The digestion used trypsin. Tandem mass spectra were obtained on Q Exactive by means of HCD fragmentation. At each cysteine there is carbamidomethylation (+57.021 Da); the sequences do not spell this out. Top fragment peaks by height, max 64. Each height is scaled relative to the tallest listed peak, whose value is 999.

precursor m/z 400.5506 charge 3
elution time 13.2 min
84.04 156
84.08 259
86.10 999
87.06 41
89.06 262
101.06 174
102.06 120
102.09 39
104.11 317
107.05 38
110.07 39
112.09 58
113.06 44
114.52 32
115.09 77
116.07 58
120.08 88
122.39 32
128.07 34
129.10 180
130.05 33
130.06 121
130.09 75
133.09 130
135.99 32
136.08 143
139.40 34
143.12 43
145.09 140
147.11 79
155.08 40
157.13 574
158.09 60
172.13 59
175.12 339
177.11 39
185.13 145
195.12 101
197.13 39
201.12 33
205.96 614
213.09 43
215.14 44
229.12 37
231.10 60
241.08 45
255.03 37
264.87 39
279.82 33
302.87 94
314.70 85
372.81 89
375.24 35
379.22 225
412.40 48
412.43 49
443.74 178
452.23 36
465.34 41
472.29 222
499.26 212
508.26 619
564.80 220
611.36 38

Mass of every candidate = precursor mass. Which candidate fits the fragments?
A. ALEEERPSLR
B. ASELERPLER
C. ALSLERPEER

It is A, ALEEERPSLR.

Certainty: 99%
Peak annotations: y(1)+ = 175.12, y(3)+ = 375.24, y(4)+ = 472.29, y(5)++ = 314.70, y(6)++ = 379.22, y(7)++ = 443.74, y(8)++ = 508.26, y(9)++ = 564.80, b(2)+ = 185.13, y(1)-NH3+ = 158.09, y(5)-NH3+ = 611.36, y(8)-H2O++ = 499.26, a(2)+ = 157.13, internal SL = 201.12, imm. E-H2O = 84.04, imm. L/I = 86.10, imm. E = 102.06, imm. R-NH3 = 112.09